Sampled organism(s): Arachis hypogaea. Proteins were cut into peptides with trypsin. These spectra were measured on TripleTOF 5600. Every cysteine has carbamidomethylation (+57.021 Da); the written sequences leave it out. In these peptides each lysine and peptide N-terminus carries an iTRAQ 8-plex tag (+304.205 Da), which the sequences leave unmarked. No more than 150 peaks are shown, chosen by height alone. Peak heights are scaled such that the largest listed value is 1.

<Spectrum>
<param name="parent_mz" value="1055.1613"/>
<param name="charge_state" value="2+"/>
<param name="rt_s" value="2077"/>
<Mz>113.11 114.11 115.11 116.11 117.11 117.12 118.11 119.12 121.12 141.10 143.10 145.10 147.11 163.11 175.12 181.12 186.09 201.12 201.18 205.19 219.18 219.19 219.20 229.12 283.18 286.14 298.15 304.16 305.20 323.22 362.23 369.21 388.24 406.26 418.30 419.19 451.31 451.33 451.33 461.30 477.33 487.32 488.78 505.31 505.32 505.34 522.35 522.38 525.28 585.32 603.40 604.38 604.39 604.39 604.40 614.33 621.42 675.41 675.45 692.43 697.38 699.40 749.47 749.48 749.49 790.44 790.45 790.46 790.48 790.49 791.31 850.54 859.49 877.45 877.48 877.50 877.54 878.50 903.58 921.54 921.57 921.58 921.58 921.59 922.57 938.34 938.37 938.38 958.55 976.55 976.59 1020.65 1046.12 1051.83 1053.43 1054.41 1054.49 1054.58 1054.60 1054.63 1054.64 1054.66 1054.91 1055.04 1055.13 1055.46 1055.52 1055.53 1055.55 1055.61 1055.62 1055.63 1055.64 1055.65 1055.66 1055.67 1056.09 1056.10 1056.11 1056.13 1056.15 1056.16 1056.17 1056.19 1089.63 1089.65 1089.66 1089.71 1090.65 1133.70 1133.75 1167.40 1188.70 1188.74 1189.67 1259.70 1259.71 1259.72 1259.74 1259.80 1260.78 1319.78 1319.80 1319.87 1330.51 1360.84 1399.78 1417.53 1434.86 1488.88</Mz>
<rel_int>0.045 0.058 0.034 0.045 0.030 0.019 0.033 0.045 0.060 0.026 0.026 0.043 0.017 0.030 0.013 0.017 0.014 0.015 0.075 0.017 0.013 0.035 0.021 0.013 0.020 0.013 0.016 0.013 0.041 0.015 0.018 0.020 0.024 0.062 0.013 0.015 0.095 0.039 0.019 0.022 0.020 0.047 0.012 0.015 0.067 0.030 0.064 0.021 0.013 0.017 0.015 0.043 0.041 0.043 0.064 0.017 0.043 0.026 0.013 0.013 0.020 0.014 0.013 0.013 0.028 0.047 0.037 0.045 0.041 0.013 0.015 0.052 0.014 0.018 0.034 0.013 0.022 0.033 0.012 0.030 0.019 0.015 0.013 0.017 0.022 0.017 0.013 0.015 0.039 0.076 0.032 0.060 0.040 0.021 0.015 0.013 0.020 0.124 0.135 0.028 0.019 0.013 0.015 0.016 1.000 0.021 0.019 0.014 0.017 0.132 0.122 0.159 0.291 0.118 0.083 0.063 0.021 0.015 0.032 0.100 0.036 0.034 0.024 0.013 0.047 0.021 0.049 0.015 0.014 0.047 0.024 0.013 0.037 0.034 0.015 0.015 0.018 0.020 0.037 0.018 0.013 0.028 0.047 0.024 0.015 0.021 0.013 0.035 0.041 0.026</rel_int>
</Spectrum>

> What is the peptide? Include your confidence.
TVVADSVIVATGAVAK (99%)

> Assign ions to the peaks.
113.11 = tag reporter | 114.11 = tag reporter | 115.11 = tag reporter | 116.11 = tag reporter | 117.11 = tag reporter | 117.12 = tag reporter | 118.11 = tag reporter | 119.12 = tag reporter | 286.14 = internal VAD | 406.26 = b1 | 451.31 = y1 | 477.33 = a2 | 487.32 = b2-H2O | 505.32 = b2 | 522.35 = y2 | 604.39 = b3 | 621.42 = y3 | 749.48 = y5 | 790.46 = b5 | 850.54 = y6 | 859.49 = b6-H2O | 877.50 = b6 | 921.57 = y7 | 958.55 = b7-H2O | 976.55 = b7 | 1020.65 = y8 | 1046.12 = precursor-H2O++ | 1055.13 = precursor++ | 1089.65 = b8 | 1090.65 = b8 iso1 | 1133.70 = y9 | 1188.70 = b9 | 1259.74 = b10 | 1319.80 = y11 | 1399.78 = b12-H2O | 1434.86 = y12 | 1488.88 = b13

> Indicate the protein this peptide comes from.
Thioredoxin reductase (Ahy_Scaffold1g107240, A0A444WV29), residues 147 to 162.

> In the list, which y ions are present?
y1, y2, y3, y5, y6, y7, y8, y9, y11 and y12.

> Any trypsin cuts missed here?
There are none.